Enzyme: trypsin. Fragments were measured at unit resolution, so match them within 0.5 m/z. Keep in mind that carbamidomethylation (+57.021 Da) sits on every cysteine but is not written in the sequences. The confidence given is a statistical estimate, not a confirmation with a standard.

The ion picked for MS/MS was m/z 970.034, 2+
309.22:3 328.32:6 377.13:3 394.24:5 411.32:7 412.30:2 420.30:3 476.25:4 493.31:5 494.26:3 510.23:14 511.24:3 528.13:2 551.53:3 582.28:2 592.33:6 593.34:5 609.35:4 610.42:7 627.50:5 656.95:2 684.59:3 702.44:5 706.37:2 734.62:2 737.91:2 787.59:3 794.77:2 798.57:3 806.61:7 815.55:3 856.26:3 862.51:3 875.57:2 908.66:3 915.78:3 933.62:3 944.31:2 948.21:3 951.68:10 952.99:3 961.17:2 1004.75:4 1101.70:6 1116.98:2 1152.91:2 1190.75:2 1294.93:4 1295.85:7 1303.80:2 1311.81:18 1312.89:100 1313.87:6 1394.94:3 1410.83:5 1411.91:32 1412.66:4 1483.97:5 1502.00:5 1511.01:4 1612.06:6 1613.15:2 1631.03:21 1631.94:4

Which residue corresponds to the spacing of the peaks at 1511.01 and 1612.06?
Taking the difference yields 101.05, in agreement with threonine (T), residue mass 101.05.

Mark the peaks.
y3 +PGK(+8.01) 309.22
y7 787.59
y10 +SNI 1101.70
y10^2 551.53
y12 +PN 1312.89
y13 +V 1411.91
y14 +V 1511.01
y15 +T 1612.06
y15^2 806.61
b3 +NNV 328.32
b6 +TVV 627.50
b14 1502.00
b15 +E 1631.03
y4-18 420.30
y12-18 1294.93
y12-17 1295.85
y13-17 1394.94
b4-18 411.32
b5-18 510.23
b6-17 610.42
b9-17 908.66
b14-18 1483.97
prec-18^2 961.17
b5-18 iso1 511.24
y12 iso1 1313.87
y15 iso1 1613.15
b15 iso1 1631.94

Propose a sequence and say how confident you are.
NNVTVVPNSNINK(+8.01)VEPGK(+8.01) (99%)

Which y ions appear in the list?
y3, y7, y10, y12, y13, y14 and y15.

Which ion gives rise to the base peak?
At m/z 1312.89: y12, corresponding to the last 12 residues (PNSNINKVEPGK), charge 1+.

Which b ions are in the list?
b3, b6, b14 and b15.

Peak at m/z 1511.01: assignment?
At m/z 1511.01 the ion is y14, which denotes the last 14 residues (VVPNSNINKVEPGK), charge 1+.